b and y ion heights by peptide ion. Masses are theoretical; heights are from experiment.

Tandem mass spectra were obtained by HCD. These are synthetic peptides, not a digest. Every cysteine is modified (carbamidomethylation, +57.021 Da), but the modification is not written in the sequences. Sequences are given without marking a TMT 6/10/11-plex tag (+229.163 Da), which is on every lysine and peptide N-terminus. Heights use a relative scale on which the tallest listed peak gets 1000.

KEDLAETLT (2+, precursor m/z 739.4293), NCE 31
```
- (120.066 10) y1
- (233.150 60) y2
- (334.197 10) y3
- (472.794 110) b4(2+)
- (508.313 210) b5(2+)
- (572.834 670) b6(2+)
- (587.428 20) b1
- (623.358 1000) b7(2+)
- (679.900 370) b8(2+)
- (716.471 10) b2
- (831.498 40) b3
- (944.582 20) b4
- (1015.619 30) b5
- (1144.661 50) b6
- (1245.709 20) b7
```

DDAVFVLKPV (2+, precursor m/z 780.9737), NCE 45
```
- (215.139 140) y2
- (345.197 290) b1
- (460.224 1000) b2
- (531.261 680) b3
- (572.397 70) y3
- (630.330 630) b4
- (673.908 50) b8(2+)
- (685.481 30) y4
- (777.398 520) b5
- (784.549 10) y5
- (876.466 200) b6
- (931.618 10) y6
- (989.551 60) b7
```

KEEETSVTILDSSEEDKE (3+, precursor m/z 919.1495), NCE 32
```
- (294.218 10) b1(2+)
- (358.739 40) b2(2+)
- (423.260 60) b3(2+)
- (487.782 120) b4(2+)
- (505.318 350) y2
- (538.305 130) b5(2+)
- (581.821 540) b6(2+)
- (587.428 30) b1
- (620.345 140) y3
- (631.356 470) b7(2+)
- (681.879 1000) b8(2+)
- (738.422 300) b9(2+)
- (749.388 140) y4
- (794.964 150) b10(2+)
- (852.477 320) b11(2+)
- (878.430 130) y5
- (895.993 60) b12(2+)
- (939.509 20) b13(2+)
- (965.462 160) y6
- (974.556 30) b4
- (1004.030 20) b14(2+)
- (1020.489 30) y16(2+)
- (1052.495 260) y7
- (1068.552 10) b15(2+)
- (1075.604 30) b5
- (1126.065 30) b16(2+)
- (1162.636 70) b6
- (1167.521 340) y8
- (1261.704 50) b7
- (1280.605 240) y9
- (1362.752 50) b8
- (1393.690 60) y10
- (1494.737 60) y11
```

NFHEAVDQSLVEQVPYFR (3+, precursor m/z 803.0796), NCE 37
```
- (175.119 270) y1
- (314.674 310) b3(2+)
- (322.187 50) y2
- (344.213 90) b1
- (379.195 1000) b4(2+)
- (414.714 970) b5(2+)
- (464.248 230) b6(2+)
- (491.282 270) b2
- (521.761 610) b7(2+)
- (582.303 540) y4
- (585.791 250) b8(2+)
- (628.340 250) b3
- (629.307 250) b9(2+)
- (681.372 170) y5
- (757.383 200) b4
- (809.430 280) y6
- (828.420 200) b5
- (927.489 110) b6
- (938.473 370) y7
- (1037.542 340) y8
- (1042.516 100) b7
- (1043.526 90) b16(2+)
- (1150.625 110) y9
- (1237.658 130) y10
- (1480.743 40) y12
```

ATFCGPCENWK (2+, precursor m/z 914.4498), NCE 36
```
- (301.207 800) b1
- (376.276 1000) y1
- (402.255 790) b2
- (549.323 560) b3
- (562.355 820) y2
- (676.398 610) y3
- (709.354 840) b4
- (766.376 620) b5
- (805.441 290) y4
- (1023.459 260) b7
- (1062.524 640) y6
- (1119.545 950) y7
- (1152.502 480) b8
- (1266.544 710) b9
- (1279.576 740) y8
- (1426.645 380) y9
- (1452.624 220) b10
- (1527.692 380) y10
```

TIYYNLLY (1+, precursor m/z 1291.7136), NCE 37
```
- (331.218 980) b1
- (444.302 1000) b2
- (607.365 960) b3
- (770.429 480) b4
- (884.472 710) b5
- (997.556 110) b6
- (1110.640 10) b7
```

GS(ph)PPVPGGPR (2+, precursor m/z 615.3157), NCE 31
```
- (175.119 50) y1
- (272.172 30) y2
- (287.192 90) b1
- (329.193 20) y3
- (454.190 350) b2
- (483.267 140) y5
- (679.389 30) y7
- (747.364 60) b5
- (776.441 1000) y8
```

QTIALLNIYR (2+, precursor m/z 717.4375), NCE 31
```
- (175.119 490) y1
- (338.182 90) y2
- (358.229 580) b1
- (451.266 60) y3
- (459.276 360) b2
- (565.309 110) y4
- (572.361 330) b3
- (643.398 530) b4
- (678.393 180) y5
- (756.482 800) b5
- (791.477 190) y6
- (862.515 540) y7
- (869.566 440) b6
- (975.599 410) y8
- (983.609 670) b7
- (1076.646 1000) y9
- (1096.693 340) b8
- (1259.756 260) b9
```

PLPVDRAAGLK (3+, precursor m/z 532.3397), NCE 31
```
- (245.184 10) y2(2+)
- (309.213 10) y4(2+)
- (376.276 290) y1
- (422.782 1000) y6(2+)
- (440.307 370) b2
- (454.282 330) b6(2+)
- (480.295 20) y7(2+)
- (489.360 100) y2
- (489.800 50) b7(2+)
- (546.381 330) y3
- (553.830 40) b9(2+)
- (578.356 400) y9(2+)
- (610.372 70) b10(2+)
- (617.418 200) y4
- (634.898 90) y10(2+)
- (636.428 100) b4
- (688.456 260) y5
- (751.455 370) b5
- (844.557 10) y6
- (1155.705 20) y9
```